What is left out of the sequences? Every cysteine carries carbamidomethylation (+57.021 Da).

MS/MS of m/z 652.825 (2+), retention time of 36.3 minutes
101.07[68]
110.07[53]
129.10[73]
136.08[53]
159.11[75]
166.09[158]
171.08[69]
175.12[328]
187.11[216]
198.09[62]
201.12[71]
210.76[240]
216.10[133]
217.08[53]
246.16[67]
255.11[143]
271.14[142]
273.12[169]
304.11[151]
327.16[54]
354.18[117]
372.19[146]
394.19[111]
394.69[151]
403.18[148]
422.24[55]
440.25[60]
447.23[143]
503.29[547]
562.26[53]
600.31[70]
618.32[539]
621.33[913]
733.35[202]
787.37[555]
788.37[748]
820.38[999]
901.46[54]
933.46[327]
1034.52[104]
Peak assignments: 175.12 [y1] | 246.16 [y2] | 503.29 [y5] | 618.32 [y6] | 733.35 [y7] | 820.38 [y8] | 933.46 [y9] | 1034.52 [y10] | 271.14 [b3] | 372.19 [b4] | 600.31 [y6-H2O] | 354.18 [b4-H2O] | 129.10 [a2] | 198.09 [int NT-H2O] | 201.12 [int LS] | 216.10 [int NT] | 255.11 [int GNT-H2O] | 273.12 [int GNT]
Candidate peptides:
- VGNTLSDN[Deamidated]GTVAR (confidence 0.99)
Modifications: deamidation on N8
Formula: C52H89N17O22
Calculated mass: 1303.6368 Da
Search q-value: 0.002
Residues whose order the peaks leave open: V1-N3, G9-V11

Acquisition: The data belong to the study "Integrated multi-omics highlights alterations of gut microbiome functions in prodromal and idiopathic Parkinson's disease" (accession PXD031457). Fecal proteins reduced (DTT), alkylated (iodoacetamide), SP3 bead clean-up, trypsin digestion, two peptide elution fractions; nanoLC on Acclaim PepMap C18 coupled via TriVersa NanoMate to Q Exactive HF, full MS 350-1550 m/z at 120,000 resolution, label-free. Sample details: organism: human gut metagenome; material: feces. Peptides were produced with trypsin as the protease. MS instrument: Q Exactive HF.